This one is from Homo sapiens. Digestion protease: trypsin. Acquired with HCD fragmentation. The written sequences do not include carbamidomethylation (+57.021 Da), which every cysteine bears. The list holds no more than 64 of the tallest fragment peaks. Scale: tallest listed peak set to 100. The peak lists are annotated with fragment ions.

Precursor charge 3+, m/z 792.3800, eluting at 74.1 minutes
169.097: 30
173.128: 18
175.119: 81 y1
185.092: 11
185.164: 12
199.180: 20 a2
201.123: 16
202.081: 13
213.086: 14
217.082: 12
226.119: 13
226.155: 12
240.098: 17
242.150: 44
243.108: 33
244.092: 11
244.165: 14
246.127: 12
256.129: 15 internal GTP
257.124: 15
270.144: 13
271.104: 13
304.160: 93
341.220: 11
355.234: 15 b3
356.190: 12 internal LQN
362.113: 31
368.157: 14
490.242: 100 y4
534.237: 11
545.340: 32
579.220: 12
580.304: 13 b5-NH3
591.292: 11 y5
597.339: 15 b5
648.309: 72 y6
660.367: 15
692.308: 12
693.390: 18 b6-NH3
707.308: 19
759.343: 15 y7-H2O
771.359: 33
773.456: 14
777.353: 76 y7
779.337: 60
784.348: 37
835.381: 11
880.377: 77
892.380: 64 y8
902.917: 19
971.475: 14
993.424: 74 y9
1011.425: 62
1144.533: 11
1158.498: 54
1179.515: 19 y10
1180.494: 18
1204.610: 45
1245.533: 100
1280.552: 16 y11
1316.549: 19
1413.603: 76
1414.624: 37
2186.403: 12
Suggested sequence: LLQNQIQ[+0.9840]QQTWTDEGTPSMR [outside chance]; or LLQNQIQQ[+0.9840]QTWTDEGTPSMR [outside chance]; or LLQNQIQQQ[+0.9840]TWTDEGTPSMR [outside chance]
The fragments leave the site open.
Species: Homo sapiens